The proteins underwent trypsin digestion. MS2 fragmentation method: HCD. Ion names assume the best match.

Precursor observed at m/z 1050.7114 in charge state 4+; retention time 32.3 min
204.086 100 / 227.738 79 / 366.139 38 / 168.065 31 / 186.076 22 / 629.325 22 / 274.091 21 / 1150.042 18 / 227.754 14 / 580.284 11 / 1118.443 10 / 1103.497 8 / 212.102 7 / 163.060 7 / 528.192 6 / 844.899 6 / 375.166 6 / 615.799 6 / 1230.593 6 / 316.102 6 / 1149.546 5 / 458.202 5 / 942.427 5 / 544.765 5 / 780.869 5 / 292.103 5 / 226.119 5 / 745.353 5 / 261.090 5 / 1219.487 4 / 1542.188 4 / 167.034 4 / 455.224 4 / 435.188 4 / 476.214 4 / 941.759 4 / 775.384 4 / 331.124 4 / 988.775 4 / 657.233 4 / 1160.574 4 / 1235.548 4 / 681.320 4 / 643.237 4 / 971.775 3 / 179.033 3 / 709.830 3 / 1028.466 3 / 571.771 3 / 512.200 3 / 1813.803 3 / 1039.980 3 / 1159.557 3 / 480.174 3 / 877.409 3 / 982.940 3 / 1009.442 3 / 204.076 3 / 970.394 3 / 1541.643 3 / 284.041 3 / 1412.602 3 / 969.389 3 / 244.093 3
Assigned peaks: 480.17 is y_4 | 643.24 is y_5 +Y | 1118.44 is y_9 | 1219.49 is y_10 +T | 212.10 is b_2 +NP | 775.38 is b_7 | 544.77 is b_10 2+ +AQN | 1159.56 is b_11 +A | 580.28 is b_11 2+ | 1230.59 is b_12 +A | 615.80 is b_12 2+ | 681.32 is b_13 2+ +M | 709.83 is b_14 2+ +G | 745.35 is b_15 2+ +A | 780.87 is b_16 2+ +A | 844.90 is b_17 2+ +Q | 1103.50 is b_22 2+ | 261.09 is y_2-H2O | 571.77 is b_11-NH3 2+
Best candidate: NPHVQQAAQNAAMGAAQGAM[+15.9949]NQPQTQYSATPNYTYSNEM
Assignment confidence: strong, 90%
Lower-ranked matches: nothing close
Elemental formula: C174H263N53O63S3; Precursor mass error: -0.1 ppm; Explained intensity: 17%; Bond coverage: 15 of 38; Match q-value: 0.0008; Observed mass: 4198.816 Da